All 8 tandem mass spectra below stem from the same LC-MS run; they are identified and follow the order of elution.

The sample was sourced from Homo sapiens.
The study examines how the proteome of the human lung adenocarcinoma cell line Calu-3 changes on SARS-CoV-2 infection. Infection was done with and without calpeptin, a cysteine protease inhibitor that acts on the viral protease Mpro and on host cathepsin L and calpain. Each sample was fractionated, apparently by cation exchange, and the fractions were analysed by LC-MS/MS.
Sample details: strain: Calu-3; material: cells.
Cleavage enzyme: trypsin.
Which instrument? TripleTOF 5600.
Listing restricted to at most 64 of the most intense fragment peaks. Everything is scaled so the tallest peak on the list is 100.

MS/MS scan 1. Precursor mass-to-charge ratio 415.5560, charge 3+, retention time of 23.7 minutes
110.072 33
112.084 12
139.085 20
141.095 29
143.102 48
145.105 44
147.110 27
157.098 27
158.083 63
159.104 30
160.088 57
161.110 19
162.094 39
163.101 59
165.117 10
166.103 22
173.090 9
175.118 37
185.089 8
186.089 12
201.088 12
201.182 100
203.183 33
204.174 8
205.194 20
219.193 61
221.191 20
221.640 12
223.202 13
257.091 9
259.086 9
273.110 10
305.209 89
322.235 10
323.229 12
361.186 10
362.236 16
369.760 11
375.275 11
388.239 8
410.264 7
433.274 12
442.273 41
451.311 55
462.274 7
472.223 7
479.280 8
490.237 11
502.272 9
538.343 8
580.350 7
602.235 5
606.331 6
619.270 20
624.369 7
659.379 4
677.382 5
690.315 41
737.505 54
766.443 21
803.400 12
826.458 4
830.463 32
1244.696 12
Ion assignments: 110.072 -> imm. H, 175.118 -> y1, 221.640 -> b1^2, 361.186 -> y3, 442.273 -> b1, 472.223 -> y4-18, 602.235 -> y5-17, 619.270 -> y5, 690.315 -> y6, 803.400 -> y7
Proposed peptide: (+304.21)-HIAEEADR
Match probability: 0.90
Alternative assignments: none found
Chemical formula: C45[13C]7H85N16[15N]O18; Theoretical neutral mass: 1243.6464 Da; Error: -0.2 ppm

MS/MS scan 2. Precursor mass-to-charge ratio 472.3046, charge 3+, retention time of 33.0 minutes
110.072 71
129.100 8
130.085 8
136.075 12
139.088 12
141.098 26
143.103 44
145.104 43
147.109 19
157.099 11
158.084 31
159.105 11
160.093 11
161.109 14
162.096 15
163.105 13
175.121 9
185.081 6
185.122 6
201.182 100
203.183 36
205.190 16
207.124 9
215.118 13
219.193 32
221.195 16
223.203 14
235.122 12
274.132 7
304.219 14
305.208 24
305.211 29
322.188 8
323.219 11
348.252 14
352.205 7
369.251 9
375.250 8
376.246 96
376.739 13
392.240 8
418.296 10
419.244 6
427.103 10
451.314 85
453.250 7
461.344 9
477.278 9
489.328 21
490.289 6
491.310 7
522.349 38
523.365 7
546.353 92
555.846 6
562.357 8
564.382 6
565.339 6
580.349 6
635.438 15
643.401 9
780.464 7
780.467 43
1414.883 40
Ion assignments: 110.072 -> imm. H, 305.208 -> tag ion, 348.252 -> a1, 376.246 -> b1, 451.314 -> y1, 489.328 -> b2, 522.349 -> y2, 546.353 -> b3, 635.438 -> y3, 643.401 -> b4, 780.467 -> b5, 1414.883 -> precursor
Proposed peptide: (+304.21)-AIGPHLAK(+304.21)
Match probability: 0.99
Alternative assignments: none found
Chemical formula: C51[13C]14H111N17[15N]2O15; Theoretical neutral mass: 1413.8917 Da; Error: +0.2 ppm; Species: Homo sapiens

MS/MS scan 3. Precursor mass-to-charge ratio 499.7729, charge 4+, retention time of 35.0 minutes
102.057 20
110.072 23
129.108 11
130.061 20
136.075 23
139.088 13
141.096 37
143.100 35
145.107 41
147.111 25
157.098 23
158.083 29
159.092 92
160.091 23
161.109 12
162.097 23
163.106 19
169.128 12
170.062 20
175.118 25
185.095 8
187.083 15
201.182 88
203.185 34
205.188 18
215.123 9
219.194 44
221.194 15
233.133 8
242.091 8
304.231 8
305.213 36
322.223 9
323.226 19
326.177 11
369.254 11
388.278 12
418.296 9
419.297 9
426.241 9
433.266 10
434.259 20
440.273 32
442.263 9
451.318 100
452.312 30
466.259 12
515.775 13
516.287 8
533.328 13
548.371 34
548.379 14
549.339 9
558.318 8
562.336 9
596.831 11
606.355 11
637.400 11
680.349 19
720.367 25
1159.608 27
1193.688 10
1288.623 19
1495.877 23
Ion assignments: 159.092 -> imm. W, 305.213 -> tag ion, 451.318 -> y1, 515.775 -> b7^2, 637.400 -> y2, 680.349 -> b10^2, 1159.608 -> b8, 1288.623 -> b9
Proposed peptide: (+304.21)-NRPDSGVEEAWK(+304.21)
Match probability: 0.90
Alternative assignments: none found
Chemical formula: C73[13C]14H138N24[15N]2O27; Theoretical neutral mass: 1995.0635 Da; Error: -0.5 ppm; Species: Homo sapiens

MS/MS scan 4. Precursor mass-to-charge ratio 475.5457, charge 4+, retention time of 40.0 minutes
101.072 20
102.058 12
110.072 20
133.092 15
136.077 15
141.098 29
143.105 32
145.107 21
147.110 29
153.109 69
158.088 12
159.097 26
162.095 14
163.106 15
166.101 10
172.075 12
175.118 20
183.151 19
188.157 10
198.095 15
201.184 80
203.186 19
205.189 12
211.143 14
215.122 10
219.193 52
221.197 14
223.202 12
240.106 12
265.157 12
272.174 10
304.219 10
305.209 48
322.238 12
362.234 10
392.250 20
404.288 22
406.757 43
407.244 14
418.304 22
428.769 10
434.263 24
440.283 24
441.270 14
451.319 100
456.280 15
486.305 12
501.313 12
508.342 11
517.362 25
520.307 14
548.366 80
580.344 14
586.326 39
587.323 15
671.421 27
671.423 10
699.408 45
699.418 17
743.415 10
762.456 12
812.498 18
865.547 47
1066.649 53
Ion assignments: 101.072 -> imm. Q, 110.072 -> imm. H, 265.157 -> b2^2, 392.250 -> b1, 406.757 -> b5^2, 451.319 -> y1, 456.280 -> b6^2, 501.313 -> a2, 520.307 -> b7^2, 548.366 -> y2, 586.326 -> b3, 699.408 -> b4, 812.498 -> b5
Proposed peptide: (+304.21)-SHGLLVQQALPK(+304.21)
Match probability: 0.99
Alternative assignments: none found
Chemical formula: C72[13C]14H147N23[15N]2O22; Theoretical neutral mass: 1898.1563 Da; Error: -1.4 ppm; Species: Homo sapiens

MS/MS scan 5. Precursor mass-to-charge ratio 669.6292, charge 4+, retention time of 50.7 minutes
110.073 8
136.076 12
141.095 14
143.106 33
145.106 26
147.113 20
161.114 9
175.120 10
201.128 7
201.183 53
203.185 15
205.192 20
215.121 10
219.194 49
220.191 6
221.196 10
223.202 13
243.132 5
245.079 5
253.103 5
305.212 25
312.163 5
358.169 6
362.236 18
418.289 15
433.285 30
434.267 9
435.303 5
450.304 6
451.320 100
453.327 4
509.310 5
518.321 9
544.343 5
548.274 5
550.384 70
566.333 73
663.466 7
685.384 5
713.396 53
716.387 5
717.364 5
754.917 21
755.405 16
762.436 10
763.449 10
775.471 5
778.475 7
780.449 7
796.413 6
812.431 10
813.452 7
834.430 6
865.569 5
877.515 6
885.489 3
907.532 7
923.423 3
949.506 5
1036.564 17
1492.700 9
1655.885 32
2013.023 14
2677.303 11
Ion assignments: 305.212 -> tag ion, 433.285 -> b2^2, 451.320 -> y1, 550.384 -> y2, 663.466 -> y3, 754.917 -> b8^2, 865.569 -> b2, 907.532 -> y5, 949.506 -> b11^2, 1655.885 -> b9, 2013.023 -> b12
Proposed peptide: (+304.21)-QK(+304.21)PSNTEDFIEDIVK(+304.21)
Match probability: 0.99
Alternative assignments: none found
Chemical formula: C98[13C]21H195N28[15N]3O37; Theoretical neutral mass: 2674.4946 Da; Error: -2.6 ppm; Species: Homo sapiens

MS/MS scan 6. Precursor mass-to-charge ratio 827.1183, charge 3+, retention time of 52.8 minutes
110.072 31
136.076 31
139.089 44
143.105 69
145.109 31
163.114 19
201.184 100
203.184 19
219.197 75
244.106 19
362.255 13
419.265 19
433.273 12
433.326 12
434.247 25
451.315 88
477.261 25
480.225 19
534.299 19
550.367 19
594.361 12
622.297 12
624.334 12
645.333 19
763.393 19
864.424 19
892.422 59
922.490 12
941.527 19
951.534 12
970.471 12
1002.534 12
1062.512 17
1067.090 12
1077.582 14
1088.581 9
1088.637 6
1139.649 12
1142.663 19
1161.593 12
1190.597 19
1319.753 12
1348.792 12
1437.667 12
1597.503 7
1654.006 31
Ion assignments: 110.072 -> imm. H, 451.315 -> y1, 477.261 -> b2, 763.393 -> b5, 892.422 -> b6, 951.534 -> y14^2, 1077.582 -> y6, 1190.597 -> b9
Proposed peptide: (+304.21)-GDTANEIGQVLHFENVK(+304.21)
Match probability: 0.90
Alternative assignments: none found
Chemical formula: C95[13C]14H175N29[15N]2O34; Theoretical neutral mass: 2478.3328 Da; Error: +0.1 ppm; Species: Homo sapiens

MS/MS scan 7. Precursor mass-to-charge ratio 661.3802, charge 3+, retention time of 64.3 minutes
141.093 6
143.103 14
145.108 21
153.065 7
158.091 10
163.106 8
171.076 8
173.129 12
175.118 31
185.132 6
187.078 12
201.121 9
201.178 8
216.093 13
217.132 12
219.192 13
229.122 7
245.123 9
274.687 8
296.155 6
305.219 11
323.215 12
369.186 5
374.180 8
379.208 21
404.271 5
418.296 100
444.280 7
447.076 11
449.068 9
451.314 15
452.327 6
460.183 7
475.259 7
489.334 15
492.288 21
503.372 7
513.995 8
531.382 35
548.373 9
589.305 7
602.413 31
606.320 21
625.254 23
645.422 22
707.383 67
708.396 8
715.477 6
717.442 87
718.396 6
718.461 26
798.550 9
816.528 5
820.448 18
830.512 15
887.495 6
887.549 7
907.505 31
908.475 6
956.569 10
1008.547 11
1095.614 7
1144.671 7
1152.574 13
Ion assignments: 158.091 -> y1-17, 173.129 -> int(SI-28), 175.118 -> y1, 201.121 -> int(SI), 379.208 -> y3, 418.296 -> b1, 475.259 -> y4-17, 492.288 -> y4, 531.382 -> b2, 589.305 -> y5-17, 602.413 -> b3, 707.383 -> y6, 717.442 -> b4, 887.549 -> b6, 907.505 -> y8, 956.569 -> b7-18, 1008.547 -> y9
Proposed peptide: (+304.21)-LIADLGSTSITNLGFR
Match probability: 0.99
Alternative assignments: none found
Chemical formula: C81[13C]7H148N23[15N]O27; Theoretical neutral mass: 1981.1151 Da; Error: +1.9 ppm; Species: Homo sapiens

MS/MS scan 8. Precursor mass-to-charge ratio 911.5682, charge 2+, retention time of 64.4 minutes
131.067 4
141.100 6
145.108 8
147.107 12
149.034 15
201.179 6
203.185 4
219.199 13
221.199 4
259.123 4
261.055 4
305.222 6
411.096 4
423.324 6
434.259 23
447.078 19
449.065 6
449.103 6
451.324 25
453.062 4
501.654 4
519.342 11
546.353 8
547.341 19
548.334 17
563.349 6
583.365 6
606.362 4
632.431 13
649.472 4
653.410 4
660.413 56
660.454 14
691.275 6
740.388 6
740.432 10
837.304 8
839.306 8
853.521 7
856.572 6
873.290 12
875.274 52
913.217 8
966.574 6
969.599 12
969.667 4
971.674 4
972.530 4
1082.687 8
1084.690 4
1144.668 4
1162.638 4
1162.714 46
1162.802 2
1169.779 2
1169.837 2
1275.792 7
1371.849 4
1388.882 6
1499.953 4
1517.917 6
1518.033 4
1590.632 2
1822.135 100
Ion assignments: 434.259 -> b1, 451.324 -> y1, 519.342 -> a2, 547.341 -> b2, 632.431 -> a3, 660.413 -> b3, 740.432 -> y4, 853.521 -> y5, 1162.714 -> y8, 1275.792 -> y9, 1371.849 -> b10, 1388.882 -> y10, 1822.135 -> precursor
Proposed peptide: (+304.21)-ELLPVLISAMK(+304.21)
Match probability: 0.99
Alternative assignments: none found
Chemical formula: C70[13C]14H148N18[15N]2O21S; Theoretical neutral mass: 1821.1259 Da; Error: -2.2 ppm; Species: Homo sapiens